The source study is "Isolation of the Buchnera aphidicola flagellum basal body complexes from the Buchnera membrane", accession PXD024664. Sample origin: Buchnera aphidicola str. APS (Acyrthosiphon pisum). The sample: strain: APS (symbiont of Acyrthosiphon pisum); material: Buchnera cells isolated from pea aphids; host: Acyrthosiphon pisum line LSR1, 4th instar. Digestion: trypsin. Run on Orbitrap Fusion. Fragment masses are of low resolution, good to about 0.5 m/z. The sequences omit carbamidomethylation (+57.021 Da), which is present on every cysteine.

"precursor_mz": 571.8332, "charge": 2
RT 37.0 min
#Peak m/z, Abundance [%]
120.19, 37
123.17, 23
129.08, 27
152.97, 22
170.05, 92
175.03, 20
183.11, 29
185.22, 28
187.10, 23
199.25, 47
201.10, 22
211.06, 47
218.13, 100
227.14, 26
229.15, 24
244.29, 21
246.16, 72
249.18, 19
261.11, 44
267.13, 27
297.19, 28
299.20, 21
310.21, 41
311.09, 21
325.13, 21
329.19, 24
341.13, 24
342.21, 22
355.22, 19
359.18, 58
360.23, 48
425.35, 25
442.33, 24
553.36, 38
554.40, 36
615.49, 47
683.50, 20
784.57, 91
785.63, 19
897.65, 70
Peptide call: NMITIPLVNK, probability 0.99
Mods: none
Chemical formula: C51H91N13O14S
Cleavages seen: 4 of 9
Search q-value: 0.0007
Protein match: Small ribosomal subunit protein uS5 (rpsE, P57574)
Position in protein: 71-80
Precursor neutral mass: 1141.652 Da
Stretches of unproven order: N1-M2, I5-V8, N9-K10
Marked peaks:
- 261.11: y2
- 683.50: y6
- 784.57: y7
- 897.65: y8
- 246.16: b2
- 359.18: b3
- 129.08: y1-H2O
- 229.15: b2-NH3
- 341.13: b3-H2O
- 442.33: b4-H2O
- 218.13: a2
- 785.63: y7 iso1